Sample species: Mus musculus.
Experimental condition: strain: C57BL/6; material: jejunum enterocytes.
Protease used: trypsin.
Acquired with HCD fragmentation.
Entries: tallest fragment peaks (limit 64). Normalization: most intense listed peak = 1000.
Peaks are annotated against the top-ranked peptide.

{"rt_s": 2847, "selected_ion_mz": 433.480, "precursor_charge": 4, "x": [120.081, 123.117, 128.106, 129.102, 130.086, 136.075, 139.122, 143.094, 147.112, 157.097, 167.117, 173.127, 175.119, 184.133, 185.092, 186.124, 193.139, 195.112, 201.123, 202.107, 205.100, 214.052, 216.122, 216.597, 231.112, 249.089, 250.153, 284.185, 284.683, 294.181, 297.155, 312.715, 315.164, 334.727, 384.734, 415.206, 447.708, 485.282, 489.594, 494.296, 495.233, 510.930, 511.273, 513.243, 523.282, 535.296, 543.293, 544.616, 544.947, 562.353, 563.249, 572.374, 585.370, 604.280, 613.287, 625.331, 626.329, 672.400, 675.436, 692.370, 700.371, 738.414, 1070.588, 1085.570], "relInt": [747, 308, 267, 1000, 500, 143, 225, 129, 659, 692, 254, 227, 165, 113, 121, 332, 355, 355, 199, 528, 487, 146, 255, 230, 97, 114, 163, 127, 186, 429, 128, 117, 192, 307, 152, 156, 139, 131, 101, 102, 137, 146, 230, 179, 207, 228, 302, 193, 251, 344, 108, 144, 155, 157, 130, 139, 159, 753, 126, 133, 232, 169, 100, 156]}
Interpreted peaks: 120.081 immonium F, 129.102 y1-H2O, 130.086 y1-NH3, 147.112 y1, 173.127 a2, 201.123 b2, 294.181 y2, 297.155 int. GKE-H2O, 315.164 int. GKE, 494.296 y4, 510.930 y13³⁺, 535.296 y9²⁺, 544.616 y14³⁺, 544.947 y14³⁺ M+1, 625.331 y5, 692.370 y12²⁺, 738.414 y6
Peptide candidates: {"VTM(ox)GKEPPHLMSIFK": "85%", "VTMGKEPPHLM(ox)SIFK": "10%"}
Positional isomers that this scan does not fully resolve.
Modified residues: oxidation on M3
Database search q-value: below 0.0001
Protein's organism: Mus musculus
Precursor neutral mass: 1729.891 Da
Order taken from the database: G4-E6, P7-H9, S12-I13